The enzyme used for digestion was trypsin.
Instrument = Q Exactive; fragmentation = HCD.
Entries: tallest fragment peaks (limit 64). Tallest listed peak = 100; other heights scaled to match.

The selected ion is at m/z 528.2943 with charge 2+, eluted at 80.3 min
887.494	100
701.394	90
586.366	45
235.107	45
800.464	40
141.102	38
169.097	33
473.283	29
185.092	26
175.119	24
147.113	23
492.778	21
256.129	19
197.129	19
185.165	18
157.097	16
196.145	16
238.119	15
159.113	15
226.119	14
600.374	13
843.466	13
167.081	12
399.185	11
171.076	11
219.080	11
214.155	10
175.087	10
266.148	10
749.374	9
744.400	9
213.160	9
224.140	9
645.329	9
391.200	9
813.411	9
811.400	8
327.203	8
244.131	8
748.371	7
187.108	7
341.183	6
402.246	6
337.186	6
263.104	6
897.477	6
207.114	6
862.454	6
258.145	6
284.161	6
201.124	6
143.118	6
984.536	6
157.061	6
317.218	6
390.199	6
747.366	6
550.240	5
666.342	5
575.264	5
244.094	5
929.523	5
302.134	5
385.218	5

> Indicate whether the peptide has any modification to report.
No, there is none to report.

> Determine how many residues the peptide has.
10 amino acid residues.

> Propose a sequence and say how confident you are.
{"APSVDIANIR": 0.99}

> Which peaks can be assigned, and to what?
141.10 = a2+, 157.10 = int(PS-CO), 159.11 = int(SV-CO), 167.08 = int(PS-H2O), 169.10 = b2+, 175.12 = y1+, 185.09 = int(PS), 187.11 = int(SV), 238.12 = b3-H2O+, 256.13 = b3+, 266.15 = int(PSV-H2O), 284.16 = int(PSV), 302.13 = int(SVD), 337.19 = b4-H2O+, 385.22 = y3-NH3+, 399.19 = int(PSVD), 402.25 = y3+, 473.28 = y4+, 492.78 = y9++, 586.37 = y5+, 701.39 = y6+, 800.46 = y7+, 887.49 = y8+

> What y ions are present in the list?
y1, y3, y4, y5, y6, y7, y8 and y9.